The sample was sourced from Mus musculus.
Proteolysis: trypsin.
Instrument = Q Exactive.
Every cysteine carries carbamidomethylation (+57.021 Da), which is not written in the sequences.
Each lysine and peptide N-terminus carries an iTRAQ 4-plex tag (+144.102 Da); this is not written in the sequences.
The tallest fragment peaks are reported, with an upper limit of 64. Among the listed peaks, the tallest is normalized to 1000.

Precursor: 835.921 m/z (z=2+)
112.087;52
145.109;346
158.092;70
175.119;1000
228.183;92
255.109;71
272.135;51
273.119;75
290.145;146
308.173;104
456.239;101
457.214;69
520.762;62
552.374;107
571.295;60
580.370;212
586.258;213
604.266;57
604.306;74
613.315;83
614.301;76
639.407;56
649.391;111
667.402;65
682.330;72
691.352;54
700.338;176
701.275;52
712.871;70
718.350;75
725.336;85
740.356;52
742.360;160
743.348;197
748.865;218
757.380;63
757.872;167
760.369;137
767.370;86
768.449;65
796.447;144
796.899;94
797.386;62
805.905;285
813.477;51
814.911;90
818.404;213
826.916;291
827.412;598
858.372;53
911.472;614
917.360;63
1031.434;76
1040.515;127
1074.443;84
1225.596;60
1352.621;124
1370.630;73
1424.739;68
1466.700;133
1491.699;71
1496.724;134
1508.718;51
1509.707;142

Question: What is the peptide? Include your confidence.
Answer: YKSEDEANRDR (firm)

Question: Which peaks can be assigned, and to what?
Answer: 175.119 -> y1 | 290.145 -> y2 | 760.369 -> y6 | 308.173 -> b1 | 580.370 -> b2 | 667.402 -> b3 | 796.447 -> b4 | 911.472 -> b5 | 456.239 -> b5^2 | 1040.515 -> b6 | 520.762 -> b6^2 | 1225.596 -> b8 | 691.352 -> b9^2 | 1496.724 -> b10 | 748.865 -> b10^2 | 158.092 -> y1-NH3 | 272.135 -> y2-H2O | 273.119 -> y2-NH3 | 613.315 -> y5-H2O | 614.301 -> y5-NH3 | 742.360 -> y6-H2O | 743.348 -> y6-NH3 | 858.372 -> y7-NH3 | 1074.443 -> y9-NH3 | 649.391 -> b3-H2O | 740.356 -> b10-NH3^2 | 552.374 -> a2 | 639.407 -> a3 | 768.449 -> a4 | 826.916 -> precursor-H2O^2 | 827.412 -> precursor-NH3^2 | 457.214 -> internal ANRD | 604.306 -> internal KSED | 112.087 -> imm R-NH3 | 145.109 -> cleaved tag

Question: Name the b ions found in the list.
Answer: b1, b2, b3, b4, b5, b6, b8, b9 and b10.

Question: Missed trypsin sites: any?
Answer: 2: after K2 and R9.

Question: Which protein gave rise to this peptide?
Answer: Heat shock-related 70 kDa protein 2 (Hspa2, P17156), residues 528 to 538 (not unique: other genes encoding it, 1).

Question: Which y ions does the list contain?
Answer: y1, y2 and y6.